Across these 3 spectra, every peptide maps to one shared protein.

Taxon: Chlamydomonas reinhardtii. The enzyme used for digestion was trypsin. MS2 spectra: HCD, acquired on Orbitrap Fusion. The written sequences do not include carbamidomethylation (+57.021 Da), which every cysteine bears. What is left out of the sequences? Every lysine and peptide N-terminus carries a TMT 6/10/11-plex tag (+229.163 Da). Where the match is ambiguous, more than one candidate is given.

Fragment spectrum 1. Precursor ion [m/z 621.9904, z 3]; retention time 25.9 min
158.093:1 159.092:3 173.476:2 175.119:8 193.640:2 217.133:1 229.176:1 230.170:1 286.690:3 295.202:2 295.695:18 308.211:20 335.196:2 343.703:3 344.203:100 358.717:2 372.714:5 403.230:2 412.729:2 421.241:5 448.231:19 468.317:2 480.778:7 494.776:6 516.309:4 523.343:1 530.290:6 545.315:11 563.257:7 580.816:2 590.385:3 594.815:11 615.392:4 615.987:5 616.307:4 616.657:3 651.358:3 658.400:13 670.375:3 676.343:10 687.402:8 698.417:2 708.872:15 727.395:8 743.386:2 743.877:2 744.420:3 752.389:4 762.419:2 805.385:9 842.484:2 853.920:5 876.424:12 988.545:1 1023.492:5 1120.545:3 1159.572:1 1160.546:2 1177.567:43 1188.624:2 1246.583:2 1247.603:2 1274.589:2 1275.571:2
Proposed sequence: RVSN(deam)GPFAEIDSWR 99%
Fragment assignments:
y1-17: 158.09
imm. W: 159.09
y1: 175.12
b1(2+): 193.64
whole tag: 230.17
b3(2+): 286.69
b4-18(2+): 335.20
b4(2+): 344.20
b5(2+): 372.71
b6-17(2+): 412.73
b6(2+): 421.24
y3: 448.23
b2-17: 468.32
b7(2+): 494.78
b8(2+): 530.29
y4: 563.26
b9(2+): 594.82
p-18(3+): 615.99
b10(2+): 651.36
b4-17: 670.38
y5: 676.34
b4: 687.40
b11(2+): 708.87
b5-17: 727.40
b12-18(2+): 743.39
b12-17(2+): 743.88
b5: 744.42
b12(2+): 752.39
y6: 805.39
y7: 876.42
b7: 988.55
y8: 1023.49
y9: 1120.55
y10-17: 1160.55
y10: 1177.57
b9: 1188.62
y11-18: 1274.59
y11-17: 1275.57

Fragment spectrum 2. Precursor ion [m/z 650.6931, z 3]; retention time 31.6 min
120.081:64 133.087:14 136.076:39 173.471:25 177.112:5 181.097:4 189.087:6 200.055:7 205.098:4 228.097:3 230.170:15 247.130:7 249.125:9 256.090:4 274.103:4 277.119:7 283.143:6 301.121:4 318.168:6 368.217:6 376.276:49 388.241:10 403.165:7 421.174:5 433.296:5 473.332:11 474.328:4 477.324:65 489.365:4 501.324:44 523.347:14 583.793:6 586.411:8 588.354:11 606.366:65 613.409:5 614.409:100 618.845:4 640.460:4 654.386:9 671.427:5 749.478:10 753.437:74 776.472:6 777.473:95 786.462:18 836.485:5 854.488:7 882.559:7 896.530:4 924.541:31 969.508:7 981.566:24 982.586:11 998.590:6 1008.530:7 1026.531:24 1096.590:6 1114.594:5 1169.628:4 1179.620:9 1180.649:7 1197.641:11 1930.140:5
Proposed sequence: GTIIYFGN(deam)TFETK 99%
Fragment assignments:
imm. F: 120.08
imm. Y: 136.08
internal FG: 205.10
whole tag: 230.17
internal TF: 249.13
internal GN(deam)T: 274.10
internal FE: 277.12
y4-18(2+): 368.22
y1: 376.28
b2: 388.24
internal FGN(deam)T: 421.17
a3: 473.33
y2: 477.32
b3: 501.32
a4: 586.41
y3-18: 588.35
y3: 606.37
b4: 614.41
a5: 749.48
y4: 753.44
b5: 777.47
y5: 854.49
b6: 924.54
y6: 969.51
b7: 981.57
y7-18: 1008.53
y7: 1026.53
b8: 1096.59
b9-18: 1179.62
b9: 1197.64

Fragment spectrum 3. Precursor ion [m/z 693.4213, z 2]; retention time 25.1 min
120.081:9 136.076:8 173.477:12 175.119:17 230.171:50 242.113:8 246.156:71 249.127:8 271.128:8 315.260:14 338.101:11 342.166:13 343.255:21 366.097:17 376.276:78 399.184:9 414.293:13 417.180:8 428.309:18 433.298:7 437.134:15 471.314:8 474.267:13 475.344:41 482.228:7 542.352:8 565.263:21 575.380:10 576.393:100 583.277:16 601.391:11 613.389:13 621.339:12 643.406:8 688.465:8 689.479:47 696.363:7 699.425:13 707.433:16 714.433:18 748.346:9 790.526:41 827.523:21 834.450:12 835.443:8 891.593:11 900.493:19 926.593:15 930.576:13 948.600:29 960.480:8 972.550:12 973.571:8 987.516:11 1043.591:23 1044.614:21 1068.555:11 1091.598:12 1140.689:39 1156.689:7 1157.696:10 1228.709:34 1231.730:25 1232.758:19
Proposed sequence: LAGATALVVDAR 99%
Fragment assignments:
y1: 175.12
whole tag: 230.17
y2: 246.16
a1: 315.26
b1: 343.26
b2: 414.29
b3: 471.31
b4: 542.35
b5: 643.41
b6: 714.43
b7: 827.52
b8: 926.59
y10: 972.55
y11: 1043.59
b10: 1140.69

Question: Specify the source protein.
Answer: Uncharacterized protein (CHLRE_10g463370v5, A0A2K3DC16).

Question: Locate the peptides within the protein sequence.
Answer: LAGATALVVDAR (100-111), RVSNGPFAEIDSWR (183-196), GTIIYFGNTFETK (238-250).

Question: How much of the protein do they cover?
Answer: 39 of the 380 residues, or 10%.